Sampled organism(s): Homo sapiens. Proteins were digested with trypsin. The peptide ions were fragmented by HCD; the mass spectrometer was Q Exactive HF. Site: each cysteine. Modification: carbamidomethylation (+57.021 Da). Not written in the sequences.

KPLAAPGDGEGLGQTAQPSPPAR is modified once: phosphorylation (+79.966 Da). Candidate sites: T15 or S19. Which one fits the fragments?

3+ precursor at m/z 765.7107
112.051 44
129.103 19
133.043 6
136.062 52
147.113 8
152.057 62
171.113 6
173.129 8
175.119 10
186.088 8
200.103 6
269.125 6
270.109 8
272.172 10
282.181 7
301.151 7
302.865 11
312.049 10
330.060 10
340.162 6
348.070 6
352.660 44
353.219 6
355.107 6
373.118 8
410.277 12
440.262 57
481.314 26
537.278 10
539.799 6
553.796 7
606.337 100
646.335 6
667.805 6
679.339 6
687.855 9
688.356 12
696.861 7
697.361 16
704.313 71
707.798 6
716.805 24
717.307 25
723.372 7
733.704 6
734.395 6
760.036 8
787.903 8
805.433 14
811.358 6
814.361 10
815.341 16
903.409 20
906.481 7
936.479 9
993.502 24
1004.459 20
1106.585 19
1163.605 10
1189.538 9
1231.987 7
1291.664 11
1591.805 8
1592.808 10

y(6)++ at 352.660, y(6) at 704.313 and y(8) at 903.409 can be matched with the modification on S19, but not with it on T15. Position of the modification: S19. Written out: KPLAAPGDGEGLGQTAQPS[Phospho]PPAR.

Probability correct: 99%
Peaks accounted for: 171.113 is int(GL); 175.119 is y(1); 186.088 is int(GQ); 200.103 is int(AQ); 270.109 is int(PGD); 282.181 is int(PLA); 301.151 is int(QTA); 352.660 is y(6)++; 353.219 is int(PLAA); 410.277 is b(4); 440.262 is y(4); 481.314 is b(5); 553.796 is b(12)++; 606.337 is y(6)-H3PO4; 646.335 is b(14)++; 687.855 is b(15)-H2O++; 688.356 is b(15)-H2O++ 13C; 696.861 is b(15)++; 704.313 is y(6); 723.372 is b(16)-H2O++; 734.395 is y(7)-H3PO4; 760.036 is precursor-NH3+++; 805.433 is y(8)-H3PO4; 814.361 is y(7)-H2O; 815.341 is y(7)-NH3; 903.409 is y(8); 906.481 is y(9)-H3PO4; 936.479 is b(10); 993.502 is b(11); 1004.459 is y(9); 1106.585 is b(12); 1163.605 is b(13); 1189.538 is y(11); 1291.664 is b(14); 1591.805 is b(17); 1592.808 is b(17) 13C